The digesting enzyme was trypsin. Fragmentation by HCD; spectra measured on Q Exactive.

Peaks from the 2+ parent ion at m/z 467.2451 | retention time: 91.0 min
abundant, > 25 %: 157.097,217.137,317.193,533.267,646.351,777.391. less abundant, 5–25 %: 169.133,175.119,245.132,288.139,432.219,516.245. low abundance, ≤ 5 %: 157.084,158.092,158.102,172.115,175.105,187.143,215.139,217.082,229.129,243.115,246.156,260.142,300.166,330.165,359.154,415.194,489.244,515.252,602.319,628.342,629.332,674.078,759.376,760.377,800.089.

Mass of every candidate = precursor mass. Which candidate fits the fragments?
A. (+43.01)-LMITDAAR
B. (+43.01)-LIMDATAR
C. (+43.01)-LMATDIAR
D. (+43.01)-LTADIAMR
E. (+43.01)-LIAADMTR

Select A ((+43.01)-LMITDAAR).

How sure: strong
Ions assigned: 157.097 (b1), 158.092 (y1-NH3), 158.102 (b1 13C), 175.119 (y1), 187.143 (int. IT-CO), 215.139 (int. IT), 217.082 (int. TD), 217.137 (int. MI-CO), 229.129 (y2-NH3), 245.132 (int. MI), 246.156 (y2), 260.142 (a2), 288.139 (b2), 300.166 (y3-NH3), 317.193 (y3), 330.165 (int. ITD), 359.154 (int. TDAA), 415.194 (y4-NH3), 432.219 (y4), 515.252 (y5-H2O), 516.245 (y5-NH3), 533.267 (y5), 628.342 (y6-H2O), 646.351 (y6), 759.376 (b7), 777.391 (y7)